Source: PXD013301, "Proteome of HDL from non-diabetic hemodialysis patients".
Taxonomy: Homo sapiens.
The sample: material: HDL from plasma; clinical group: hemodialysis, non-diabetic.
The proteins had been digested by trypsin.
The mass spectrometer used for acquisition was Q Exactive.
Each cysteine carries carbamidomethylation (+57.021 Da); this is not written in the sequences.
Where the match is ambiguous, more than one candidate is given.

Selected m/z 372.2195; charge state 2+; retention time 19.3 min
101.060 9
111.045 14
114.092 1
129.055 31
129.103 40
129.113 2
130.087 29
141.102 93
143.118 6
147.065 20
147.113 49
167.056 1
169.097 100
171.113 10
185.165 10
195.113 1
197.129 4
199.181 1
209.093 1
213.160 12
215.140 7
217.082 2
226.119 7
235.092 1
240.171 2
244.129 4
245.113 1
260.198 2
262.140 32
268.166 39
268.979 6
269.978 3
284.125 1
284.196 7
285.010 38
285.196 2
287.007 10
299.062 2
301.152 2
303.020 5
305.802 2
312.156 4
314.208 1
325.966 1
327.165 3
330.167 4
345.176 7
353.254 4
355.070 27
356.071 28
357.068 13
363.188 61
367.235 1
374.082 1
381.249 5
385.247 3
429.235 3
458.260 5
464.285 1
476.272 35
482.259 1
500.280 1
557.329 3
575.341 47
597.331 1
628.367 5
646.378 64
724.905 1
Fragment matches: y1 (147.113); y2 (262.140); y3 (363.188); y4 (476.272); y5 (575.341); y6 (646.378); b2 (169.097); b3 (268.166); b4 (381.249); y1-H2O (129.103); y1-NH3 (130.087); y2-H2O (244.129); y2-NH3 (245.113); y3-H2O (345.176); y4-H2O (458.260); y5-H2O (557.329); y6-H2O (628.367); b5-H2O (464.285); a2 (141.102); a3 (240.171); a4 (353.254); internal-AV-CO (143.118); internal-AV (171.113); internal-VI-CO (185.165); internal-IT-H2O (197.129); internal-VI (213.160); internal-IT (215.140); internal-TD (217.082); internal-AVI (284.196); internal-ITD-H2O (312.156); internal-VIT (314.208); internal-ITD (330.167); internal-AVIT (385.247); internal-VITD (429.235)
Proposed peptides:
  PAVITDK: confident
Mods: none; Elemental formula: C33H58N8O11; Share of listed intensity explained: 74%; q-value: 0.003; Specificity: one end was not made by the enzyme